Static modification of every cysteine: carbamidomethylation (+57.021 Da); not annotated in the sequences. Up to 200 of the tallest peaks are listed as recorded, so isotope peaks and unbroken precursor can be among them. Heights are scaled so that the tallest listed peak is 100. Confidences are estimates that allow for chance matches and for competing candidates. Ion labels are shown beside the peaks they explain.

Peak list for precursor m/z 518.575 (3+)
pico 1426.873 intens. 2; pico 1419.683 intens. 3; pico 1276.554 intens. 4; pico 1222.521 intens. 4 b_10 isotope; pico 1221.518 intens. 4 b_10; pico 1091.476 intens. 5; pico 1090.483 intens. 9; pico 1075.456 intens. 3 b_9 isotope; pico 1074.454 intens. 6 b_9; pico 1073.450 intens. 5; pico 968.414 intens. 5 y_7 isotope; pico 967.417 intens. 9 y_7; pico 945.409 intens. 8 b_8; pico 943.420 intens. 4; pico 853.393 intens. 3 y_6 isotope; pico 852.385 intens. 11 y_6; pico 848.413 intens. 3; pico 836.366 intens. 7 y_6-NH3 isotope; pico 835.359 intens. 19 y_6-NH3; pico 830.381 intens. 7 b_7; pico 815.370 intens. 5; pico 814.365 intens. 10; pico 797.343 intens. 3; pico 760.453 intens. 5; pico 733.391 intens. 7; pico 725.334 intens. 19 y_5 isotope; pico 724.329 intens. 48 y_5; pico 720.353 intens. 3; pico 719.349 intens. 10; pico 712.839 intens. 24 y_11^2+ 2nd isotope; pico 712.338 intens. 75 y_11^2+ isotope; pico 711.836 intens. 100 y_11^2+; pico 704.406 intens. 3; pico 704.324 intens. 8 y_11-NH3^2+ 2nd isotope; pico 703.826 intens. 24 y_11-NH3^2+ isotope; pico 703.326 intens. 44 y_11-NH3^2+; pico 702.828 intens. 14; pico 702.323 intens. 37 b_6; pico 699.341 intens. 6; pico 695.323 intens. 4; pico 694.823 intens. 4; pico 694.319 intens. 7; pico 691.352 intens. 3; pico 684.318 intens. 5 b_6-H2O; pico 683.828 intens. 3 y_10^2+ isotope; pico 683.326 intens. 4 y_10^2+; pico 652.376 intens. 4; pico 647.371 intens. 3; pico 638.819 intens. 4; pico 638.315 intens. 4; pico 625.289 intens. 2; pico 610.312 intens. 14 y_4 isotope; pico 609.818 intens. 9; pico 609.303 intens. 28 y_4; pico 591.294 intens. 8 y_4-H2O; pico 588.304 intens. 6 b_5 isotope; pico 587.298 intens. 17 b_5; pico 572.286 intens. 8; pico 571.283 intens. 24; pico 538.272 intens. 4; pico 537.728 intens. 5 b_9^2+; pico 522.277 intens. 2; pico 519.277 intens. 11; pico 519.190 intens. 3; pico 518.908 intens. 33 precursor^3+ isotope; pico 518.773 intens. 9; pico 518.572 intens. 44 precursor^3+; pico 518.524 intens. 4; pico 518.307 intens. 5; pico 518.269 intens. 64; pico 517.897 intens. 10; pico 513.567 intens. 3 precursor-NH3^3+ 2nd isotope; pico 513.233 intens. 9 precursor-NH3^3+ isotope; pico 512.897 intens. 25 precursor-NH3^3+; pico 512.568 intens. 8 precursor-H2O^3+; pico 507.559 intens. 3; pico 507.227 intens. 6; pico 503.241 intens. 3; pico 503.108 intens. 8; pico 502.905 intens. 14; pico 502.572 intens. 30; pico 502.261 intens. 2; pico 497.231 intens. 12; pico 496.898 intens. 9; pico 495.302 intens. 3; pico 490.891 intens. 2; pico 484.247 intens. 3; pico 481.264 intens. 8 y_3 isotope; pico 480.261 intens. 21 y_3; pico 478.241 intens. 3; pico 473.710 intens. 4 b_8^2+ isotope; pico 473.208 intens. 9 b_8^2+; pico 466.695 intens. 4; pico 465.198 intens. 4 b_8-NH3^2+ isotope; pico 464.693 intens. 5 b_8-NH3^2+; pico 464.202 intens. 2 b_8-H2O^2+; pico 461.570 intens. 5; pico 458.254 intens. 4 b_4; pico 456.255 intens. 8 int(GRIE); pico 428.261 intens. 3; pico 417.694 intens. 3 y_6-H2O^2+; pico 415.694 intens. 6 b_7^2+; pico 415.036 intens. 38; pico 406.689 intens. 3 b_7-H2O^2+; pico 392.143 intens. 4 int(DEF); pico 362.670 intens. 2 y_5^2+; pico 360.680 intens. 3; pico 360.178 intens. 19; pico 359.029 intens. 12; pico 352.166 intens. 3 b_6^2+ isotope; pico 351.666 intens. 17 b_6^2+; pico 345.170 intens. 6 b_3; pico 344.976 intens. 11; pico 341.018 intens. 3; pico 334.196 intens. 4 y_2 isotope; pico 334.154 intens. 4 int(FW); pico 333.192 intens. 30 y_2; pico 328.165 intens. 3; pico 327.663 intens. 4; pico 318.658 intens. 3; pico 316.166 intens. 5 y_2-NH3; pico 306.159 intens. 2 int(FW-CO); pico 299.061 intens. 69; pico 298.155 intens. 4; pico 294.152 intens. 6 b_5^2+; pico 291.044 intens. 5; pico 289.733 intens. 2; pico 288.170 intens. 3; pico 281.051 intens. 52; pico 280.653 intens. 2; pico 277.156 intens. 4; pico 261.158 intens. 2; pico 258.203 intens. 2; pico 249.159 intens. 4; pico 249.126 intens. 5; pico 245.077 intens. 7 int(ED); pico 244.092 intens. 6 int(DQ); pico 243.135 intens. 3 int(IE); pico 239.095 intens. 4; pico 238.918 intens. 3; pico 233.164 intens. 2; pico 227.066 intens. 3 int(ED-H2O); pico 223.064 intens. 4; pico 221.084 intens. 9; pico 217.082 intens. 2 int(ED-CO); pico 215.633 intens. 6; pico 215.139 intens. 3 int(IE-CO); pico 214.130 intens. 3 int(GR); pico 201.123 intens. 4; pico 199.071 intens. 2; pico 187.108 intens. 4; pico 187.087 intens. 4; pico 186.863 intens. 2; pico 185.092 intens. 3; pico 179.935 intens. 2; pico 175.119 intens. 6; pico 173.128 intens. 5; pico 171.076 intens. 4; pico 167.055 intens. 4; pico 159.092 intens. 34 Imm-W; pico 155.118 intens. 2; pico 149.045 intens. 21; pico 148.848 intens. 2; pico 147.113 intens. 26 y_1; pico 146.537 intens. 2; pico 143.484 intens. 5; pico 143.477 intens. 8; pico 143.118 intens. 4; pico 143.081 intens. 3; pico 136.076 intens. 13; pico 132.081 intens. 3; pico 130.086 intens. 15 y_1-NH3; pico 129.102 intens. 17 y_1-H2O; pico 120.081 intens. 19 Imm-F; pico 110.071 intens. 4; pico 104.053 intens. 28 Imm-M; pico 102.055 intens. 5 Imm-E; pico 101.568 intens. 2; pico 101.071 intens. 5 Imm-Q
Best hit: MGRIEDQDEFWK [99%]
Chemical formula: C68H100N18O22S | Calculated mass: 1552.6980 Da | Bonds covered: 11 of 11 | Protein's organism: Caenorhabditis elegans | Precursor neutral mass: 1552.703 Da | Residues the ladder does not order: none

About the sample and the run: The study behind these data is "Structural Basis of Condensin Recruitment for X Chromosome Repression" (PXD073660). Source species: Caenorhabditis elegans. The sample: treatment: BS3 cross-linking; dose: 0.5 mM BS3; extract: in-gel trypsin digest of cross-linked bands. The protease used was trypsin. Recorded on Orbitrap Ascend.